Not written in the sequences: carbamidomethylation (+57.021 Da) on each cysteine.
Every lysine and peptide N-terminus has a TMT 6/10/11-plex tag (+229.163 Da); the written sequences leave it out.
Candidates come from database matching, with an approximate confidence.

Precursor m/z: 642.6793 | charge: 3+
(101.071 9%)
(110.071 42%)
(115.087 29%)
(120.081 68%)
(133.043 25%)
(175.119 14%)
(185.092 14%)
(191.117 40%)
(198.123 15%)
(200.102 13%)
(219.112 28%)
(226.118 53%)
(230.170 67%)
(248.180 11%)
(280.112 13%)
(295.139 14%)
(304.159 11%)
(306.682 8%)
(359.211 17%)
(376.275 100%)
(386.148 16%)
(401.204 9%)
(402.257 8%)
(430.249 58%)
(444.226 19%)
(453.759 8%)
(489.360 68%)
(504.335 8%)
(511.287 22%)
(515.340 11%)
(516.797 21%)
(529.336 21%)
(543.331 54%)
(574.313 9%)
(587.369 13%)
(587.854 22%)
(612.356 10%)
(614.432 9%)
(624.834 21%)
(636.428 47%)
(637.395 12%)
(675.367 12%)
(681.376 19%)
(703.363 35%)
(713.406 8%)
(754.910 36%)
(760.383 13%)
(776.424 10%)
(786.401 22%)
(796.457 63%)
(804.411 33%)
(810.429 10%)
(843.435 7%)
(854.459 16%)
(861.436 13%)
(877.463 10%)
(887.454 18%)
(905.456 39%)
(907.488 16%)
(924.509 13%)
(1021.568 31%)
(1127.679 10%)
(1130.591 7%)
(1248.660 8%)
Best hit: EAICTTPQCFLK
Reliability: 0.99
Precursor mass error: +0.2 ppm | Matched intensity: 62% | Backbone bonds with an ion: 11 of 11 | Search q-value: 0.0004 | Source protein: Probable ATP-dependent RNA helicase DDX52 (DDX52, Q5F3Y6) | Observed mass: 1925.016 Da | Stretches of unproven order: none
Fragment matches: 101.071 imm(Q), 120.081 imm(F), 133.043 imm(C(cam)), 198.123 internal-PQ-CO, 226.118 internal-PQ, 230.170 cleaved tag, 359.211 b1, 376.275 y1, 386.148 internal-PQC, 402.257 a2, 430.249 b2, 489.360 y2, 511.287 y6^2, 515.340 a3, 543.331 b3, 636.428 y3, 675.367 a4, 703.363 b4, 786.401 b5-H2O, 796.457 y4, 804.411 b5, 877.463 a6, 887.454 b6-H2O, 905.456 b6, 907.488 y5-NH3, 924.509 y5, 1021.568 y6

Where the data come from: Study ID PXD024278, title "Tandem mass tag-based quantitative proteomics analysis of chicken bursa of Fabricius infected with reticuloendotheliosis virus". The origin of the sample is Gallus gallus. Sample conditions: strain: specific-pathogen-free chicken; material: bursa of Fabricius; fraction: 5. Peptides were produced with trypsin as the protease. Acquired on Q Exactive Plus with HCD.